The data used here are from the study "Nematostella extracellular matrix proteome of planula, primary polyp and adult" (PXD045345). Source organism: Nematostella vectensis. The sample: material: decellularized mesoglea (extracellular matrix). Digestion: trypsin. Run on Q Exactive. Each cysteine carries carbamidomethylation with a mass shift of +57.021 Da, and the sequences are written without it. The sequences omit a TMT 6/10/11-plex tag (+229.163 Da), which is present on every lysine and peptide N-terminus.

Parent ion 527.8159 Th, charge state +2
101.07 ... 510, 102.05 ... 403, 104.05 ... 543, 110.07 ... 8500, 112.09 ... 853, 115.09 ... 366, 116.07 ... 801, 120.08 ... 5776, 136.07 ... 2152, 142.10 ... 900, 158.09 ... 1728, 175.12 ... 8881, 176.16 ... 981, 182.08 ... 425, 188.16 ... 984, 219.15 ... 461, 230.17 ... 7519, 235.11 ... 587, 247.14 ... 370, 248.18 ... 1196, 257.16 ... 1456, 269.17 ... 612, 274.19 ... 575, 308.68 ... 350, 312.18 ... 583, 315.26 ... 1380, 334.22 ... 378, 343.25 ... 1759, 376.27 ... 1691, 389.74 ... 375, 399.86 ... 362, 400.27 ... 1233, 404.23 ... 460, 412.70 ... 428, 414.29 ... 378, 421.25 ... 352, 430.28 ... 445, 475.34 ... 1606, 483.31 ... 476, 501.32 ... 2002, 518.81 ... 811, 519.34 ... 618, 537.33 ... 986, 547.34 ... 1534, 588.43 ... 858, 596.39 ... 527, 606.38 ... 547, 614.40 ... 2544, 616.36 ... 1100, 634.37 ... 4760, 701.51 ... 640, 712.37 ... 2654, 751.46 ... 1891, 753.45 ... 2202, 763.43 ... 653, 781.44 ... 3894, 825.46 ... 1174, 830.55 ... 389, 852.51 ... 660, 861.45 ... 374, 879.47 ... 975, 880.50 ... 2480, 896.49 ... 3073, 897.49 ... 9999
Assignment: LGFSFVR
Posterior probability: 99%
Error: -0.2 ppm
Explained intensity: 51%
Backbone bonds with an ion: 6 of 6
Protein: C-Jun-amino-terminal kinase-interacting protein 4 (NEMVEDRAFT_v1g87399, A7RNC5)
Protein positions: 952-958
Order taken from the database: none
Ions assigned:
* 112.09 = imm(R-NH3)
* 120.08 = imm(F)
* 158.09 = y1-NH3+
* 175.12 = y1+
* 230.17 = tag ion
* 257.16 = y2-NH3+
* 274.19 = y2+
* 315.26 = a1+
* 343.25 = b1+
* 400.27 = b2+
* 404.23 = y3-NH3+
* 421.25 = y3+
* 518.81 = prec-H2O++
* 519.34 = a3+
* 547.34 = b3+
* 606.38 = a4+
* 616.36 = b4-H2O+
* 634.37 = b4+
* 712.37 = y6+
* 753.45 = a5+
* 763.43 = b5-H2O+
* 781.44 = b5+
* 852.51 = a6+
* 880.50 = b6+